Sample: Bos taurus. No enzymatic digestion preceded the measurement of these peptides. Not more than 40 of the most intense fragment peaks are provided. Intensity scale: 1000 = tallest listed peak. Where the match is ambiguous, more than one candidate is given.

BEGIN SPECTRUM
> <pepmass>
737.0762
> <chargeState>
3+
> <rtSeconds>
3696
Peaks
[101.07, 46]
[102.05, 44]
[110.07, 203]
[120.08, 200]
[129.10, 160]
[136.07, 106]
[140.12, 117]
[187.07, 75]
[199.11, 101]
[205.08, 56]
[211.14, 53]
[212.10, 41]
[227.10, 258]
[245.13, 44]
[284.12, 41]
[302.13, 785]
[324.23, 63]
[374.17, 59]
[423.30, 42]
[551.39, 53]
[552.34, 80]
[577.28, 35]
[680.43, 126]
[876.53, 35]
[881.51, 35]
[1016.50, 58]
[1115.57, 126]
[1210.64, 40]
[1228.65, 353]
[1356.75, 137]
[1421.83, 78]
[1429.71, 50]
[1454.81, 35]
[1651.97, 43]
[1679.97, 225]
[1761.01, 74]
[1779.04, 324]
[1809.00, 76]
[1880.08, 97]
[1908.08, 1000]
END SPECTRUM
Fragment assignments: {"y2": 205.08, "y3": 302.13, "b2": 245.13, "b3": 374.17, "b9": 1016.50, "b10": 1115.57, "b11": 1228.65, "b12": 1356.75, "b15": 1679.97, "b16": 1779.04, "b17": 1908.08, "y2-H2O": 187.07, "y3-H2O": 284.12, "b11-H2O": 1210.64, "b16-NH3 2+": 881.51, "a15": 1651.97, "a17": 1880.08, "internal-PE-CO": 199.11, "internal-PL": 211.14, "internal-PE": 227.10, "internal-PLL": 324.23, "internal-PLLV": 423.30, "internal-PLLVE": 552.34, "imm. Q": 101.07, "imm. E": 102.05, "imm. F": 120.08}
Peptide call: FPEIGQKDTVIKPLLVEPEG
How sure: 99%
Lower-ranked matches: -
Modifications: none
Formula: C102H165N23O31
Monoisotopic mass: 2208.2042 Da
Explained intensity: 79%
Bond coverage: 10 of 19